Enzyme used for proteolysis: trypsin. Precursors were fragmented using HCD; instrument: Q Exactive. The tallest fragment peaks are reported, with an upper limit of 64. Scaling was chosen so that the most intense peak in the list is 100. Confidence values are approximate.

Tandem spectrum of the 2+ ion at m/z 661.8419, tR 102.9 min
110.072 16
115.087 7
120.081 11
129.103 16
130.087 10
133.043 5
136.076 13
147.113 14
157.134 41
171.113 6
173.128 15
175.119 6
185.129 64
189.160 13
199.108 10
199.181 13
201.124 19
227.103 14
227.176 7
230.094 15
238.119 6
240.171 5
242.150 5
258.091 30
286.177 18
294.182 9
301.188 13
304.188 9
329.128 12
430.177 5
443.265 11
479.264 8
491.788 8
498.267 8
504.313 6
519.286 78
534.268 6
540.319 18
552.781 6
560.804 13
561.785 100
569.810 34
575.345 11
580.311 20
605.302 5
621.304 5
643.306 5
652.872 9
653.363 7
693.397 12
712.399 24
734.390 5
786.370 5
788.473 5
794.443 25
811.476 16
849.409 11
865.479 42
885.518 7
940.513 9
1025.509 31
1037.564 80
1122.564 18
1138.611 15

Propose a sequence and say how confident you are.
LSPC[Carbamidomethyl]ATITGQFK
Estimated probability: 0.99
Could also be: n/a

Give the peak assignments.
y1: 147.113
y2: 294.182
y4: 479.264
y5: 580.311
y6: 693.397
y7: 794.443
y8: 865.479
y9: 1025.509
y10: 1122.564
y10²⁺: 561.785
y11²⁺: 605.302
b2: 201.124
y1-H2O: 129.103
y1-NH3: 130.087
y10-H2O²⁺: 552.781
a2: 173.128
internal-ATI: 286.177
internal-PC[Carbamidomethyl]A: 329.128
internal-PC[Carbamidomethyl]AT: 430.177
immonium F: 120.081
immonium C(cam): 133.043

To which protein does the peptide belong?
Amyloid beta A4 precursor protein-binding family B member 1-interacting protein (APBB1IP, Q5ZL23, Gallus gallus), residues 111 to 122.

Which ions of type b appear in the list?
b2.

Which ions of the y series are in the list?
y1, y2, y4, y5, y6, y7, y8, y9, y10 and y11.

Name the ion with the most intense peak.
m/z 561.785 is assigned as y10²⁺, that is, the last 10 residues (PCATITGQFK), charge 2+.